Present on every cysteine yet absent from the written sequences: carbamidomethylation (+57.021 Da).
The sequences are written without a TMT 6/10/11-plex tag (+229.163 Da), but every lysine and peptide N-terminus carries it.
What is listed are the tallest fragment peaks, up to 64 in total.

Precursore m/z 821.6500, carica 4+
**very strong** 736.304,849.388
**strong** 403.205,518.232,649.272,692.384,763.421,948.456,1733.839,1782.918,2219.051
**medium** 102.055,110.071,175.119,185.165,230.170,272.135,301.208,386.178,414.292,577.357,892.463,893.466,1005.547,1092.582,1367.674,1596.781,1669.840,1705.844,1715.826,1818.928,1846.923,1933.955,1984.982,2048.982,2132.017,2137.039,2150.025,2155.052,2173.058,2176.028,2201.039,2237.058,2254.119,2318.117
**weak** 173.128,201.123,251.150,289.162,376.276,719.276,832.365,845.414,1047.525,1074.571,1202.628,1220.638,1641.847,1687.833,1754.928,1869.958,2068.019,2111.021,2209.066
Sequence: ALYDAELSQM(+15.99)QTHISDTSVVLSMDNNR - 0.99
Elemental formula: C134[13C]4H224N37[15N]O50S2
Precursor mass error: +0.3 ppm
Bonds covered: 25 of 26
Precursor neutral mass: 3282.571 Da
Labelled peaks: [(102.055, "E immonium"), (110.071, "H immonium"), (173.128, "int. LS-28"), (175.119, "y1"), (201.123, "int. LS"), (230.170, "intact tag"), (251.150, "int. HI"), (272.135, "y2-17"), (289.162, "y2"), (301.208, "b1"), (386.178, "y3-17"), (403.205, "y3"), (414.292, "b2"), (518.232, "y4"), (577.357, "b3"), (649.272, "y5"), (692.384, "b4"), (719.276, "y6-17"), (736.304, "y6"), (763.421, "b5"), (832.365, "y7-17"), (849.388, "y7"), (892.463, "b6"), (948.456, "y8"), (1005.547, "b7"), (1047.525, "y9"), (1074.571, "b8-18"), (1092.582, "b8"), (1202.628, "b9-18"), (1220.638, "b9"), (1367.674, "b10"), (1596.781, "b12"), (1669.840, "b13-64"), (1705.844, "a13"), (1715.826, "b13-18"), (1733.839, "b13"), (1782.918, "b14-64"), (1818.928, "a14"), (1846.923, "b14"), (1869.958, "b15-64"), (1933.955, "b15"), (1984.982, "b16-64"), (2048.982, "b16"), (2132.017, "b17-18"), (2150.025, "b17"), (2173.058, "b18-64"), (2209.066, "a18"), (2219.051, "b18-18"), (2237.058, "b18"), (2318.117, "b19-18")]

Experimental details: Organism(s): Homo sapiens. Sample details: material: esophageal biopsy; multiplexed: Barrett's esophagus, paired adjacent normal and non-Barrett's control biopsies. Proteolysis: trypsin. Note that the instrument was Q Exactive HF-X. Charge deconvolution was applied to those fragments whose charge was readable.